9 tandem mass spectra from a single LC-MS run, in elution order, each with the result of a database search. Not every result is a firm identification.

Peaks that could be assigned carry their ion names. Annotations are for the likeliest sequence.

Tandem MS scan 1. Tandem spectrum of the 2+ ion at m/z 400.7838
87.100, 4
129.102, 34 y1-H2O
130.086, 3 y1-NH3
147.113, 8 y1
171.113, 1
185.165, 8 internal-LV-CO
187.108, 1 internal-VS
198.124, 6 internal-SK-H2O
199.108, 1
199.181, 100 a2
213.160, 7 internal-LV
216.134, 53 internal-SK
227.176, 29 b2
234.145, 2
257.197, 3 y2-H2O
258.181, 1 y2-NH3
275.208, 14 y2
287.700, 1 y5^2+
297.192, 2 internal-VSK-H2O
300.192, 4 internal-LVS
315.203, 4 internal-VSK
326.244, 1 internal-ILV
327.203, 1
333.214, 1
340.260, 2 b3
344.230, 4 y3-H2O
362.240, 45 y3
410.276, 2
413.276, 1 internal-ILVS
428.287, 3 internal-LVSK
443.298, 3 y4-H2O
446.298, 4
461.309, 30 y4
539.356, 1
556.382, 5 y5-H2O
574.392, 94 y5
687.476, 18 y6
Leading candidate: LILVSKK, probability 98%
Monoisotopic mass: 799.5531 Da; Precursor error: -0.1 ppm; Protein match: Hypothetical lipoprotein (Fjoh_1698, A5FJ83); Residues: 367-373; Species: Flavobacterium johnsoniae

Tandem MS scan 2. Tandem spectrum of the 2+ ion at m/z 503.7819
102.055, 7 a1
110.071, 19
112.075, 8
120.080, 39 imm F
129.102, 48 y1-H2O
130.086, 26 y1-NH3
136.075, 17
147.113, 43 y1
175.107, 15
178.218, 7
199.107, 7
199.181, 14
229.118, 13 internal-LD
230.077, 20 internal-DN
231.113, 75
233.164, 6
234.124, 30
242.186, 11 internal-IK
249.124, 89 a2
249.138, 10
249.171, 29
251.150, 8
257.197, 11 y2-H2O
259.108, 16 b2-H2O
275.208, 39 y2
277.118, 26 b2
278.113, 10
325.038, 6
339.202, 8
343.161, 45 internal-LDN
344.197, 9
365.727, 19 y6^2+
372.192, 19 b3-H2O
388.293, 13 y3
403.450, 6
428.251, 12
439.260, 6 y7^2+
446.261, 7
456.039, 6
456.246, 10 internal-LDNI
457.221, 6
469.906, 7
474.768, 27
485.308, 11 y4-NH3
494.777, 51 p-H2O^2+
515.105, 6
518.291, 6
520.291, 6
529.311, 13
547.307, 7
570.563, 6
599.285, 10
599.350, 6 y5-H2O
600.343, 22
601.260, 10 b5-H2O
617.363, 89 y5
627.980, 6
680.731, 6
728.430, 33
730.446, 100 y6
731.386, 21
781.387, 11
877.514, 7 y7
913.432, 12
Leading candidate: EFLDNIKK, probability 95%
Monoisotopic mass: 1005.5495 Da; Precursor error: -0.2 ppm; Protein match: Peptidase family S33 (Fjoh_0592, A5FMD7); Residues: 284-291; Species: Flavobacterium johnsoniae

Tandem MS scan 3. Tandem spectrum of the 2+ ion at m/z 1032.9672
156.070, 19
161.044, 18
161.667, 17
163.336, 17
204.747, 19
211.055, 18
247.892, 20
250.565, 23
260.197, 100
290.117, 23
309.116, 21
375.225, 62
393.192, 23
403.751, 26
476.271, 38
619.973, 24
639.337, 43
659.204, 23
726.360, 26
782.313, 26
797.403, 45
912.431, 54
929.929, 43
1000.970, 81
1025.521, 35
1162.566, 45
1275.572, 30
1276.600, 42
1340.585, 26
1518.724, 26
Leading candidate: no confident match

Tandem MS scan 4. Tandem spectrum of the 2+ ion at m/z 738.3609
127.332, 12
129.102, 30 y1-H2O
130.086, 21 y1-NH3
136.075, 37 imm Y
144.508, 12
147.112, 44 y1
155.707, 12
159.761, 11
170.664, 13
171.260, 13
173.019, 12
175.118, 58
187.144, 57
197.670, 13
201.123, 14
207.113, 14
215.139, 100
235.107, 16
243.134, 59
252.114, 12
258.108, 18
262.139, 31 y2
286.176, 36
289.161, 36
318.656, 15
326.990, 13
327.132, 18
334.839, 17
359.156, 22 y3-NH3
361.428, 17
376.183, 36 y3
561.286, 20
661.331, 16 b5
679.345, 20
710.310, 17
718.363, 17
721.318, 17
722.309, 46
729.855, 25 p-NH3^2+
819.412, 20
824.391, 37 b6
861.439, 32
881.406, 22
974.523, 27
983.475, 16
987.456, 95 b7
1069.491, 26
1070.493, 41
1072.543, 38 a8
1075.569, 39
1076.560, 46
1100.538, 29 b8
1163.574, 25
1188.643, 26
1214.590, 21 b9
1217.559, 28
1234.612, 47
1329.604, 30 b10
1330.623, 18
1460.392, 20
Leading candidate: EFRVEYYINDK, probability 90%
Monoisotopic mass: 1474.7092 Da; Precursor error: -1.4 ppm; Protein match: Aminopeptidase N-like protein peptidase family M1 (Fjoh_4868, A5FA98); Residues: 437-447; Species: Flavobacterium johnsoniae
Apparently also in the isolation window: TLALTINNSSAIQK, 2+, precursor 737.42. Ions: b2 215.139; b3 286.176; y8 861.439; y9 974.523; y10 1075.569

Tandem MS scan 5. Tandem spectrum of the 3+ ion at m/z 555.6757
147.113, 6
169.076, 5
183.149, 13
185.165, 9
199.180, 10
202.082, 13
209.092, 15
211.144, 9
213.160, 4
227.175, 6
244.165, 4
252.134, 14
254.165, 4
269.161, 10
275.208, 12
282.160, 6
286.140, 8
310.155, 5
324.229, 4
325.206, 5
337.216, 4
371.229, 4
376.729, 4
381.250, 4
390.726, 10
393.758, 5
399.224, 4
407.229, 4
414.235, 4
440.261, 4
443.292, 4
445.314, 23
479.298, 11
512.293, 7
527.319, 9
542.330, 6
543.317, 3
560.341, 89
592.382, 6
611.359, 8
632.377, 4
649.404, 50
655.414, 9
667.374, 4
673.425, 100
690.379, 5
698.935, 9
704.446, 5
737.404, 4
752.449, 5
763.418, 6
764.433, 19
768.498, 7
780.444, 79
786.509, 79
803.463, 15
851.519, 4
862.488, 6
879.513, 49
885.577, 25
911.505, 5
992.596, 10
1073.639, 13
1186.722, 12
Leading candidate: none found

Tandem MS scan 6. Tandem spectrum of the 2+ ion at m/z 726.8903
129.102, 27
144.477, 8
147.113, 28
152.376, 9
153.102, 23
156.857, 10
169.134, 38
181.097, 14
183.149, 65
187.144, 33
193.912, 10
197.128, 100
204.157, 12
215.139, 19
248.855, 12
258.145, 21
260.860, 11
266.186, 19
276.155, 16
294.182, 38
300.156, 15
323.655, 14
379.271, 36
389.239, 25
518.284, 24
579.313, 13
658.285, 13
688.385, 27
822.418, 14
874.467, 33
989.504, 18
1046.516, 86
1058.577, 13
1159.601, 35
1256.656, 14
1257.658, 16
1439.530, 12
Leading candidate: no reliable match

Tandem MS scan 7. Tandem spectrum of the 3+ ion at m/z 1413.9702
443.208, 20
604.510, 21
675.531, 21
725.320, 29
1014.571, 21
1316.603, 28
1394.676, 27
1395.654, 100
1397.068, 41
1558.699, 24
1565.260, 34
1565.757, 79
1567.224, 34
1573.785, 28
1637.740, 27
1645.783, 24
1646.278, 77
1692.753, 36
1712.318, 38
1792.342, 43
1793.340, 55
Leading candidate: not identified

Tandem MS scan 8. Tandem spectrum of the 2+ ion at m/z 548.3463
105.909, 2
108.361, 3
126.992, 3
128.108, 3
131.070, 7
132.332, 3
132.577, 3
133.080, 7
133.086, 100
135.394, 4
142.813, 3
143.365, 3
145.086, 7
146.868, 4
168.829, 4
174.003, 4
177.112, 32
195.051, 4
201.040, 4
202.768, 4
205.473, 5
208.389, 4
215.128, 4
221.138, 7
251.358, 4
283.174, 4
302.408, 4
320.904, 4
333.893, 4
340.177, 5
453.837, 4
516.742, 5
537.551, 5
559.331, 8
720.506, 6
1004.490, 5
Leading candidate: no reliable match

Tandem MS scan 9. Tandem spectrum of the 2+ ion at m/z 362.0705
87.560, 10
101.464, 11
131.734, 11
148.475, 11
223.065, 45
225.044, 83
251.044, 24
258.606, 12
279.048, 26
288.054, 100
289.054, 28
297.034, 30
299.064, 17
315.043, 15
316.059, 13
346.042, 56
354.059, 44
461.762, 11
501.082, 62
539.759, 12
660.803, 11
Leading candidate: no reliable match

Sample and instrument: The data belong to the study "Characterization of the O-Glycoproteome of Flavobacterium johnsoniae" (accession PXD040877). Sample from Flavobacterium johnsoniae UW101. The study characterises the O-glycoproteome of the gliding Bacteroidota bacterium Flavobacterium johnsoniae, identifying glycosylation sites and the major glycan structure. Cells were fractionated into membrane (cell envelope), soluble and culture fluid fractions. Each fraction was separated by SDS-PAGE into 12 bands and analysed. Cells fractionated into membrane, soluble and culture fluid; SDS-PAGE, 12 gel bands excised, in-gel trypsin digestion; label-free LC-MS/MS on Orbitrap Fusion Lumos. Sample conditions: strain: UW101; extract: SDS-PAGE gel bands, trypsin digest. Protease for the digest: trypsin. Data acquired on Orbitrap Fusion Lumos.